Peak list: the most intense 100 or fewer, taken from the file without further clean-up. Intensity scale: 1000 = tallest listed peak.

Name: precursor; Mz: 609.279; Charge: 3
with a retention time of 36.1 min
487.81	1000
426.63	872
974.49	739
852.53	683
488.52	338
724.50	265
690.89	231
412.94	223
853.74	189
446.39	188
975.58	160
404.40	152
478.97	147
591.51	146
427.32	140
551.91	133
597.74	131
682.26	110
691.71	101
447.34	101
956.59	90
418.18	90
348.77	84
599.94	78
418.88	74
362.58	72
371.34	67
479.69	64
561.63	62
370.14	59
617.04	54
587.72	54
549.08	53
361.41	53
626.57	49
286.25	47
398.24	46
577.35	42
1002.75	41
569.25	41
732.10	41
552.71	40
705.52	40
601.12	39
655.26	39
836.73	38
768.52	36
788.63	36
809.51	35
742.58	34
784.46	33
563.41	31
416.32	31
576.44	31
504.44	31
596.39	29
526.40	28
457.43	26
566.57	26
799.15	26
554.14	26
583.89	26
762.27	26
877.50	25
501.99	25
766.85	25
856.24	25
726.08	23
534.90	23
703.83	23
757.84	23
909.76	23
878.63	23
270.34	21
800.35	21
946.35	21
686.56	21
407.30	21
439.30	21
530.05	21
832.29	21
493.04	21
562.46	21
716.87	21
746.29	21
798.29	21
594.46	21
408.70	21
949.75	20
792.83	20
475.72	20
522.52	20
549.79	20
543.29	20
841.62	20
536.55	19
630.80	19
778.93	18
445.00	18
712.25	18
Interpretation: GSGGGGGGGGQGSTNYGKSQR (prob. 75%); or another sequence or form (prob. 25%)
Measured neutral mass: 1824.815 Da
Fragment annotation: b14++ = 487.81, y7++ = 426.63, b14 = 974.49, y7 = 852.53, b14 isotope = 975.58, b14-H2O++ = 478.97

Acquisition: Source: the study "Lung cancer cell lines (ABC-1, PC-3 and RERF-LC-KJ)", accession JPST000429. The sample comes from Homo sapiens. The sample: strain: PC-3; material: cells; health: lung adenocarcinoma. Enzymatic digestion was performed using trypsin. Instrument and fragmentation method: LTQ Orbitrap, CID. Fragments were measured at unit resolution, so match them within 0.5 m/z.